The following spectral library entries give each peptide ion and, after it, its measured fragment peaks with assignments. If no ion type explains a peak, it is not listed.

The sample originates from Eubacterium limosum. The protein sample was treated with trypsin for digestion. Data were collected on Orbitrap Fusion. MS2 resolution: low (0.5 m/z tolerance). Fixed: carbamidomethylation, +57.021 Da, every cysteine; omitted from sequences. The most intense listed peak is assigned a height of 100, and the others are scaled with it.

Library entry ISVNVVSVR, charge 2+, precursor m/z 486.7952
173.14; 3 = a(2)
175.26; 5 = y(1)
201.29; 6 = b(2)
274.16; 5 = y(2)
282.25; 10 = b(3)-H2O
361.20; 34 = y(3)
362.09; 3 = y(3) 13C
386.85; 12 = y(7)²⁺
397.30; 3 = b(4)-NH3
414.19; 6 = b(4)
415.35; 2 = b(4) 13C
460.27; 45 = y(4)
461.25; 13 = y(4) 13C
477.95; 21 = p-H2O²⁺
496.45; 8 = b(5)-NH3
497.28; 3 = b(5)-NH3 13C
513.36; 9 = b(5)
559.43; 9 = y(5)
594.45; 6 = b(6)-H2O
612.49; 9 = b(6)
613.55; 3 = b(6) 13C
673.46; 28 = y(6)
674.39; 5 = y(6) 13C
682.42; 100 = b(7)-NH3
683.56; 7 = b(7)-NH3 13C
772.57; 21 = y(7)
773.48; 10 = y(7) 13C
780.44; 3 = b(8)-H2O
841.58; 3 = y(8)-H2O
859.56; 7 = y(8)
Match confidence: confident

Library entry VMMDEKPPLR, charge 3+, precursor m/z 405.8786
203.16; 14 = a(2)
231.13; 9 = b(2)
361.36; 16 = y(6)-H2O²⁺
370.39; 25 = y(6)²⁺
385.26; 3 = y(3)
427.94; 5 = y(7)²⁺
477.18; 9 = b(4)
478.25; 3 = b(4) 13C
482.37; 7 = y(4)
483.42; 2 = y(4) 13C
493.44; 100 = y(8)²⁺
558.98; 36 = y(9)²⁺
Match confidence: confident

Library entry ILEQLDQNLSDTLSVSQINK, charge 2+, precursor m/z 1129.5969
589.38; 100 = y(5)
688.48; 25 = y(6)
775.46; 83 = y(7)
776.44; 22 = y(7) 13C
888.68; 21 = y(8)
989.70; 24 = y(9)
1067.68; 32 = b(9)
1104.74; 27 = y(10)
1105.78; 20 = y(10) 13C
1191.71; 71 = y(11)
1304.87; 34 = y(12)
1418.80; 36 = y(13)
1483.89; 36 = b(13)
1546.96; 28 = y(14)
1651.89; 49 = b(15)-H2O
1661.96; 30 = y(15)
1669.92; 68 = b(15)
1670.93; 25 = b(15) 13C
Match confidence: confident

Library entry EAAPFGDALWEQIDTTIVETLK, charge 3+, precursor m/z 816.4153
490.37; 48 = y(4)
589.45; 45 = y(5)
658.30; 33 = b(12)²⁺
702.56; 16 = y(6)
759.54; 21 = b(8)
788.38; 20 = y(13)²⁺
803.46; 22 = y(7)
904.90; 31 = y(8)
921.08; 100 = b(17)-H2O²⁺
929.98; 32 = b(17)²⁺
966.92; 27 = y(17)²⁺
979.66; 72 = b(18)²⁺
1019.52; 62 = y(9)
1043.99; 31 = b(19)²⁺
1058.71; 43 = b(10)
1088.53; 32 = y(19)²⁺
1315.60; 18 = b(12)
Match confidence: confident

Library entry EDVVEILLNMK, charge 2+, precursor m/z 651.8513
227.13; 4 = b(2)-H2O
245.14; 5 = b(2)
278.22; 11 = y(2)
326.18; 7 = b(3)-H2O
344.16; 16 = b(3)
375.24; 7 = y(3)-NH3
392.21; 100 = y(3)
393.31; 12 = y(3) 13C
415.20; 3 = a(4)
425.21; 20 = b(4)-H2O
426.12; 5 = b(4)-H2O 13C
443.25; 14 = b(4)
505.27; 69 = y(4)
506.25; 18 = y(4) 13C
554.20; 34 = b(5)-H2O
555.37; 6 = b(5)-H2O 13C
572.32; 12 = b(5)
573.26; 3 = b(5) 13C
618.42; 79 = y(5)
619.40; 26 = y(5) 13C
642.98; 39 = p-H2O²⁺
667.41; 29 = b(6)-H2O
668.43; 9 = b(6)-H2O 13C
685.35; 17 = b(6)
686.34; 3 = b(6) 13C
731.48; 39 = y(6)
732.46; 13 = y(6) 13C
780.46; 24 = b(7)-H2O
781.51; 10 = b(7)-H2O 13C
798.48; 33 = b(7)
799.60; 11 = b(7) 13C
860.55; 51 = y(7)
861.48; 25 = y(7) 13C
893.57; 16 = b(8)-H2O
911.52; 62 = b(8)
912.51; 21 = b(8) 13C
959.57; 35 = y(8)
960.61; 13 = y(8) 13C
1007.70; 3 = b(9)-H2O
1025.61; 8 = b(9)
1026.64; 5 = b(9) 13C
1058.71; 8 = y(9)
1059.72; 3 = y(9) 13C
Match confidence: confident

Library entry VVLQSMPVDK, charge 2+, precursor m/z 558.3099
171.10; 8 = a(2)
199.13; 19 = b(2)
262.19; 4 = y(2)
312.24; 9 = b(3)
440.29; 11 = b(4)
441.42; 3 = b(4) 13C
450.47; 16 = y(8)-H2O²⁺
458.25; 42 = y(4)
459.43; 100 = y(8)²⁺
527.33; 8 = b(5)
528.19; 3 = b(5) 13C
549.48; 31 = p-H2O²⁺
589.35; 15 = y(5)
590.35; 4 = y(5) 13C
630.42; 7 = a(6)
640.36; 4 = b(6)-H2O
658.37; 21 = b(6)
676.37; 45 = y(6)
677.36; 14 = y(6) 13C
787.45; 8 = y(7)-NH3
804.41; 34 = y(7)
805.38; 10 = y(7) 13C
854.58; 3 = b(8)
917.50; 69 = y(8)
918.50; 29 = y(8) 13C
969.51; 7 = b(9)
970.56; 2 = b(9) 13C
Match confidence: confident